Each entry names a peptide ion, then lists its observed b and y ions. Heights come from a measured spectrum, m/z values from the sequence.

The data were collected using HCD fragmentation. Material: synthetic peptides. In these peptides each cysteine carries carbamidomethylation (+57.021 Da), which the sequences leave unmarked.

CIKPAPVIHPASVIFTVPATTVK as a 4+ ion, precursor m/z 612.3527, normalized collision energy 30
147.11   4 (y1)
246.18   1 (y2)
274.12   7 (b2)
308.69   24 (y6++)
347.23   3 (y3)
358.22   1 (y7++)
402.22   3 (b3)
448.28   5 (y4)
508.79   6 (b9++)
519.31   4 (y5)
544.31   1 (b15+++)
577.99   1 (b16+++)
592.83   6 (b11++)
616.37   100 (y6)
636.35   10 (b12++)
685.88   27 (b13++)
715.43   7 (y7)
734.41   3 (b21+++)
742.43   48 (b14++)
767.43   3 (b22+++)
784.45   1 (y15++)
815.96   14 (b15++)
816.48   19 (y8)
866.48   9 (b16++)
879.51   4 (b8)
963.55   5 (y9)
964.54   3 (b18++)
1016.57   5 (b9)

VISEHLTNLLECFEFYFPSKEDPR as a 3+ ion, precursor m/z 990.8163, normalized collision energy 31
175.12   7 (y1)
213.16   2 (b2)
272.17   100 (y2)
300.19   1 (b3)
340.19   1 (b6++)
387.20   1 (y3)
414.71   1 (y7++)
429.23   1 (b4)
447.74   1 (b8++)
488.25   1 (y8++)
504.28   1 (b9++)
516.24   1 (y4)
560.82   1 (b10++)
566.29   5 (b5)
569.78   1 (y9++)
625.34   1 (b11++)
643.31   1 (y10++)
644.34   1 (y5)
679.38   5 (b6)
731.37   1 (y6)
778.89   1 (b13++)
780.43   2 (b7)
828.42   14 (y7)
843.41   1 (b14++)
861.39   1 (y13++)
894.47   4 (b8)
975.49   6 (y8)
998.48   1 (b16++)
1007.55   7 (b9)
1120.64   4 (b10)
1138.55   4 (y9)
1146.54   1 (y18++)
1203.08   1 (y19++)
1249.68   5 (b11)
1271.61   1 (y20++)
1285.62   3 (y10)
1292.62   1 (b21++)
1350.14   3 (b22++)
1379.64   1 (y22++)
1409.71   1 (b12)
1414.66   1 (y11)
1556.78   1 (b13)
1561.73   1 (y12)
1685.82   1 (b14)
1721.76   1 (y13)
1832.89   1 (b15)
1995.95   1 (b16)

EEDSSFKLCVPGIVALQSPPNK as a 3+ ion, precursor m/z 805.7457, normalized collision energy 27
147.11   6 (y1)
259.09   7 (b2)
261.16   3 (y2)
335.68   2 (y6++)
358.21   11 (y3)
374.12   2 (b3)
392.22   6 (y7++)
427.74   2 (y8++)
455.26   100 (y4)
461.15   2 (b4)
477.27   5 (y9++)
533.82   1 (y10++)
542.29   50 (y5)
548.18   3 (b5)
548.73   5 (b9++)
598.27   5 (b10++)
610.85   74 (y12++)
646.79   2 (b11++)
660.39   3 (y13++)
670.35   31 (y6)
675.31   14 (b12++)
695.25   4 (b6)
731.85   16 (b13++)
781.38   13 (b14++)
783.44   45 (y7)
816.90   10 (b15++)
854.47   71 (y8)
860.99   2 (y16++)
873.44   2 (b16++)
934.53   2 (y17++)
936.43   6 (b8)
953.54   57 (y9)
980.99   5 (b18++)
1021.56   2 (y19++)
1079.07   8 (y20++)
1096.46   12 (b9)
1123.65   12 (y11)
1195.53   45 (b10)
1220.70   46 (y12)
1349.60   10 (b12)
1462.69   7 (b13)
1561.76   3 (b14)

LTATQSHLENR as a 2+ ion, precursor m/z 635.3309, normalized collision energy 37
175.12   46 (y1)
215.14   27 (b2)
289.16   50 (y2)
334.68   21 (y5++)
378.19   10 (y6++)
418.20   23 (y3)
442.22   5 (y7++)
492.75   33 (y8++)
528.27   19 (y9++)
531.29   45 (y4)
578.79   22 (y10++)
668.35   53 (y5)
755.38   100 (y6)
883.44   52 (y7)
984.49   54 (y8)
1055.52   56 (y9)
1156.57   13 (y10)

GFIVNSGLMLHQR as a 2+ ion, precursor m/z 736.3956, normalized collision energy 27
175.12   23 (y1)
205.10   20 (b2)
303.18   20 (y2)
318.18   74 (b3)
417.25   9 (b4)
440.24   25 (y3)
528.27   25 (y9++)
553.32   19 (y4)
577.81   36 (y10++)
634.35   24 (y11++)
684.36   27 (y5)
797.45   10 (y6)
854.47   43 (y7)
941.50   50 (y8)
1055.54   100 (y9)
1154.61   43 (y10)
1267.69   8 (y11)

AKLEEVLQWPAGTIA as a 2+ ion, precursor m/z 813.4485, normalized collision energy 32
200.14   12 (b2)
203.14   44 (y2)
313.22   9 (b3)
361.21   4 (y4)
442.27   10 (b4)
456.26   4 (b8++)
529.30   91 (y6)
571.31   14 (b5)
597.83   6 (b10++)
670.38   40 (b6)
712.38   9 (b13++)
715.38   34 (y7)
783.46   29 (b7)
911.52   56 (b8)
1097.60   100 (b9)
1265.69   10 (b11)
1423.76   12 (b13)

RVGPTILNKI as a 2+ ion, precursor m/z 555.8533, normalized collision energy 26
132.10   5 (y1)
256.18   4 (b2)
260.20   35 (y2)
312.70   2 (b6++)
313.20   3 (b3)
369.24   6 (b7++)
374.24   21 (y3)
410.25   1 (b4)
426.26   3 (b8++)
487.32   11 (y4)
490.31   19 (b9++)
511.30   14 (b5)
600.41   2 (y5)
624.38   84 (b6)
737.47   100 (b7)
851.51   94 (b8)
855.53   2 (y8)
954.60   1 (y9)
979.60   9 (b9)